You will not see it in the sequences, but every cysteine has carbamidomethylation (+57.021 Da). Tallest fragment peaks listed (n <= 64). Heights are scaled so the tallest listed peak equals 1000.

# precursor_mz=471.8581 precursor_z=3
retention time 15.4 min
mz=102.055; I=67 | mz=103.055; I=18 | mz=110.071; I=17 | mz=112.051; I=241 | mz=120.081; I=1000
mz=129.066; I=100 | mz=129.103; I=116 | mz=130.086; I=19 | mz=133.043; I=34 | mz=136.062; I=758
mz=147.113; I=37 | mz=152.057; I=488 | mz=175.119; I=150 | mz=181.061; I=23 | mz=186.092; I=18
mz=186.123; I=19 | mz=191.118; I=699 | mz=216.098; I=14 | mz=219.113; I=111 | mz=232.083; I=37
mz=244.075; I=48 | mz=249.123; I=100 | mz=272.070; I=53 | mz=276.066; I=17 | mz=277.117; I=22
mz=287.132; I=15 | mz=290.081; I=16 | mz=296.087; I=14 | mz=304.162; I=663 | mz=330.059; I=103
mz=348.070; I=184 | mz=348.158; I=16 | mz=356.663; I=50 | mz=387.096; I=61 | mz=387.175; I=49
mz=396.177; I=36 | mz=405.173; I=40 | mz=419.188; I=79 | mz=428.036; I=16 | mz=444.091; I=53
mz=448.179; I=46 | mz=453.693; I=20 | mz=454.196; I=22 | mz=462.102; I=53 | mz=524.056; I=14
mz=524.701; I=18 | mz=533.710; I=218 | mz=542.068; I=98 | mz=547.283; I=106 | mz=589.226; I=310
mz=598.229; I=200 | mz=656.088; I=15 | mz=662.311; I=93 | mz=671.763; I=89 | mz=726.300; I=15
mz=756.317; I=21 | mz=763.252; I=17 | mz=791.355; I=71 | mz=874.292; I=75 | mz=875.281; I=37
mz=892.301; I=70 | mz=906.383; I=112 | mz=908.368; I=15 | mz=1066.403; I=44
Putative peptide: AFECDEDKDER
Posterior probability: 99%
Formula: C56H84N16O25S | Calculated mass: 1412.5514 Da | Error: +0.7 ppm | Matched intensity: 61% | Bond coverage: 10 of 10 | Protein: Erbin (ERBIN, Q96RT1) | Location: 461-471 | Organism: Homo sapiens | Observed mass: 1412.552 Da | Order not fixed by the main ion series: none
Marked peaks: 120.081 -> imm F, 191.118 -> a2, 304.162 -> y2, 589.226 -> y9-H2O++, 533.710 -> y8++, 598.229 -> y9++, 175.119 -> y1, 906.383 -> y7, 219.113 -> b2, 547.283 -> y4, 249.123 -> internal-FE-CO, 662.311 -> y5, 671.763 -> y10++, 419.188 -> y3, 791.355 -> y6, 102.055 -> imm E, 272.070 -> internal-EC-H2O, 387.175 -> y6-H2O++, 448.179 -> y10+++, 1066.403 -> y8, 396.177 -> y6++, 133.043 -> imm C(cam), 277.117 -> internal-FE, 454.196 -> y7++ M+1, 453.693 -> y7++, 524.701 -> y8-H2O++, 276.066 -> internal-CD, 348.158 -> b3, 290.081 -> internal-EC, 287.132 -> y2-NH3

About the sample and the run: Derived from Homo sapiens. The sample: material: peripheral blood mononuclear cell nuclear extract; treatment: none (nuclear proteome); extract: nuclear extract, FASP digest; method: label-free, SAX fractionation; fraction: SAX pH 3. Fragmentation was done with HCD.